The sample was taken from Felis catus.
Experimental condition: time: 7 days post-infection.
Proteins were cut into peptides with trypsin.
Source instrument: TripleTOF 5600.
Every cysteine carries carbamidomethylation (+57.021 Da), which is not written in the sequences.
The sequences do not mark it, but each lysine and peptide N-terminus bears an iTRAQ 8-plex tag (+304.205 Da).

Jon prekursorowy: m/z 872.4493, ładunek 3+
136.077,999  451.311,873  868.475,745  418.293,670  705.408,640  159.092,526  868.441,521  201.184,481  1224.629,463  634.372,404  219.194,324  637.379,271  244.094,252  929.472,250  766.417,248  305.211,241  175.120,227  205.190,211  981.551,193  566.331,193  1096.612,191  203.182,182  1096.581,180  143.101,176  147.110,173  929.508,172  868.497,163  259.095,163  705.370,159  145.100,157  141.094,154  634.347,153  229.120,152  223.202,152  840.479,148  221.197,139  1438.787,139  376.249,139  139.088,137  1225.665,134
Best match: ITDAYLDQYLWYEADK, 99%
Error: -6.0 ppm | Intensity explained: 58% | Backbone bonds with an ion: 11 of 15 | Measured neutral mass: 2614.326 Da | Order not shown by the fragments: T2-D3, Y9-W11, A14-D15
Assigned peaks:
136.077,999(imm(Y))  451.311,873(y1)  868.475,745(b5)  418.293,670(b1)  705.408,640(b4)  159.092,526(imm(W))  868.441,521(?)  201.184,481(?)  1224.629,463(b8)  634.372,404(b3)  219.194,324(?)  637.379,271(y3)  244.094,252(?)  929.472,250(y5)  766.417,248(y4)  305.211,241(whole tag)  175.120,227(?)  205.190,211(?)  981.551,193(b6)  566.331,193(?)  1096.612,191(?)  203.182,182(?)  1096.581,180(b7)  143.101,176(?)  147.110,173(?)  929.508,172(?)  868.497,163(?)  259.095,163(?)  705.370,159(?)  145.100,157(?)  141.094,154(?)  634.347,153(?)  229.120,152(?)  223.202,152(?)  840.479,148(a5)  221.197,139(?)  1438.787,139(?)  376.249,139(?)  139.088,137(?)  1225.665,134(?)